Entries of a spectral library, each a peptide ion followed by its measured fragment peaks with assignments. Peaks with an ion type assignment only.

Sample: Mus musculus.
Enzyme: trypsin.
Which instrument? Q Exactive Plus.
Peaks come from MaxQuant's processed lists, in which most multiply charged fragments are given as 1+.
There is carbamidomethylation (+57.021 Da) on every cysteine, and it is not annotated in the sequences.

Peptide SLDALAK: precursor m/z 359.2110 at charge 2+
60.045, 15 [a1]
84.081, 6 [K-NH3 immonium]
86.097, 57 [L/I immonium]
88.039, 2 [D immonium]
129.102, 12 [y1-H2O]
130.086, 7 [y1-NH3]
147.112, 17 [y1]
159.076, 2 [int DA-CO]
173.128, 100 [a2]
185.128, 2 [int AL]
187.071, 10 [int DA]
200.139, 3 [y2-H2O]
201.123, 12 [b2]
218.150, 22 [y2]
300.154, 19 [int LDA]
316.148, 2 [b3]
331.233, 4 [y3]
371.190, 2 [int DALA]
402.270, 7 [y4]
517.298, 25 [y5]
Reliability: 98%

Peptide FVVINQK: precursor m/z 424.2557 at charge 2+
72.081, 69 [V immonium]
84.081, 8 [K-NH3 immonium]
86.097, 25 [L/I immonium]
101.071, 6 [Q immonium]
120.081, 100 [F immonium]
129.102, 10 [y1-H2O]
147.112, 6 [y1]
185.165, 7 [int VI-CO]
213.159, 5 [int VI]
219.149, 49 [a2]
243.109, 9 [int NQ]
247.144, 13 [b2]
257.160, 4 [y2-H2O]
258.144, 7 [y2-NH3]
275.170, 5 [y2]
372.188, 7 [y3-NH3]
389.213, 15 [y3]
502.299, 8 [y4]
601.363, 18 [y5]
Reliability: 99%

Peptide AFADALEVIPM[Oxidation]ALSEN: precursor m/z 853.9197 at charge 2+
120.081, 43 [F immonium]
133.061, 41 [y1]
191.118, 25 [a2]
219.113, 34 [b2]
244.093, 31 [y2-H2O]
258.108, 16 [int ADA]
290.150, 11 [b3]
300.154, 31 [int DAL]
314.171, 20 [int ALE]
316.132, 100 [int PM[Oxidation]A]
334.139, 22 [int FAD]
349.134, 15 [y3]
371.193, 17 [int ADAL]
405.176, 32 [b4]
413.238, 19 [int ALEV]
429.216, 79 [int IPM[Oxidation]A]
448.219, 10 [a5]
462.221, 9 [y4]
476.213, 23 [b5]
561.300, 7 [a6]
589.298, 24 [b6]
645.290, 19 [int PM[Oxidation]ALSE]
713.344, 46 [y7-CH4SO]
718.340, 41 [b7]
759.335, 8 [y7-H2O]
777.343, 94 [y7]
799.395, 7 [b8-H2O]
817.407, 39 [b8]
826.426, 12 [y8-CH4SO]
890.430, 16 [y8]
930.492, 17 [b9]
Reliability: 99%